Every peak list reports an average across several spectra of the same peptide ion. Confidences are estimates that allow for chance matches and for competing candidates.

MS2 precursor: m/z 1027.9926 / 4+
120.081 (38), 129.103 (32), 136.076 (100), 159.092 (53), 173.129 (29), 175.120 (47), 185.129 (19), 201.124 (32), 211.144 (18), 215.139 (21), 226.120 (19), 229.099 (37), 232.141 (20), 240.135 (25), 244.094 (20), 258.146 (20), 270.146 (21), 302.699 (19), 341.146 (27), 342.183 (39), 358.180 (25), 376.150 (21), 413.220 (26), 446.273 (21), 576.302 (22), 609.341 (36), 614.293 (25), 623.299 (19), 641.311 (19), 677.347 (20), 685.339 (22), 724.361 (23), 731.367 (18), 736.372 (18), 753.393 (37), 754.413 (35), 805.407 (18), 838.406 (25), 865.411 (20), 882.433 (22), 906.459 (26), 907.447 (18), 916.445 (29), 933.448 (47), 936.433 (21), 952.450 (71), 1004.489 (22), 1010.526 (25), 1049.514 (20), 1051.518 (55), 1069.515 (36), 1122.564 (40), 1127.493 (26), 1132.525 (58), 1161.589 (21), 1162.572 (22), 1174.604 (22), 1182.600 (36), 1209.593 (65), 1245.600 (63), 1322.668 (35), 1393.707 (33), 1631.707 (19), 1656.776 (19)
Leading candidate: GSIIANM[+15.9949]LQEHDNPFTLYPYDTNYLIYTQTSDLNK
Match confidence: about even
Alternatives: none
Identified fragments:
* 576.30 = y5
* 677.35 = y6
* 805.41 = y7
* 906.46 = y8
* 1069.52 = y9
* 1182.60 = y10
* 258.15 = b3
* 129.10 = y1-H2O
* 1051.52 = y9-H2O
* 240.14 = b3-H2O
* 685.34 = b7-H2O
* 376.15 = internal-PYD
* 120.08 = imm F
* 136.08 = imm Y
* 907.45 = y8 13C

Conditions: Taxon: Escherichia coli. Spectra were acquired by HCD fragmentation.